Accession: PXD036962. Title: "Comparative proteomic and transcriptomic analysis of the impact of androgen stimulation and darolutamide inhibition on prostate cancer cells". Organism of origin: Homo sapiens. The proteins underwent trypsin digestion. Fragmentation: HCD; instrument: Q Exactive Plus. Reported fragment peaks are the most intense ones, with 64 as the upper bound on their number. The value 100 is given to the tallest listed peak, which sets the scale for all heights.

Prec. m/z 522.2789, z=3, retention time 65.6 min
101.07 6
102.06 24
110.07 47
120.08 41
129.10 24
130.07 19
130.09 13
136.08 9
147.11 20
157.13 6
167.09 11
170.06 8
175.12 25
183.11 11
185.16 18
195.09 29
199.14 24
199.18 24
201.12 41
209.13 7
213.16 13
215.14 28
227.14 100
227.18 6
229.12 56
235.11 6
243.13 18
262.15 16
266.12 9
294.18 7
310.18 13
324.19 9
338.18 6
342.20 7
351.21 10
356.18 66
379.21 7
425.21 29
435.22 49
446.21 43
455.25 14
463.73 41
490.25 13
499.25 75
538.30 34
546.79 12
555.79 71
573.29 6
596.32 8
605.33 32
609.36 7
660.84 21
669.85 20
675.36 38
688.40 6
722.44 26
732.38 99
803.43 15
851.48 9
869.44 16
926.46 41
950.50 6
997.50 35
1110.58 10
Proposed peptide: (+27.99)-VVEVLAGHGHLYSR (0.80) or none of these (0.20)
Neutral mass: 1563.815 Da
Explained peaks: {"immonium E": 102.06, "immonium H": 110.07, "immonium Y": 136.08, "int(GH-CO)": 167.09, "y1": 175.12, "int(VL-CO)": 185.16, "int(GH)": 195.09, "a2": 199.14, "int(VE-CO)": 201.12, "b2-H2O": 209.13, "int(VL)": 213.16, "b2": 227.14, "int(VE)": 229.12, "y2": 262.15, "int(AGH)": 266.12, "int(EVL-H2O)": 324.19, "int(EVL)": 342.20, "b3": 356.18, "int(LAGH)": 379.21, "y3": 425.21, "y7++": 435.22, "b4": 455.25, "y8++": 463.73, "y9-H2O++": 490.25, "y9++": 499.25, "y4": 538.30, "y10-H2O++": 546.79, "y10++": 555.79, "y11-H2O++": 596.32, "y11++": 605.33, "y12-H2O++": 660.84, "y12++": 669.85, "y5": 675.36, "y6": 732.38, "y7": 869.44, "y8": 926.46, "y9": 997.50, "y10": 1110.58}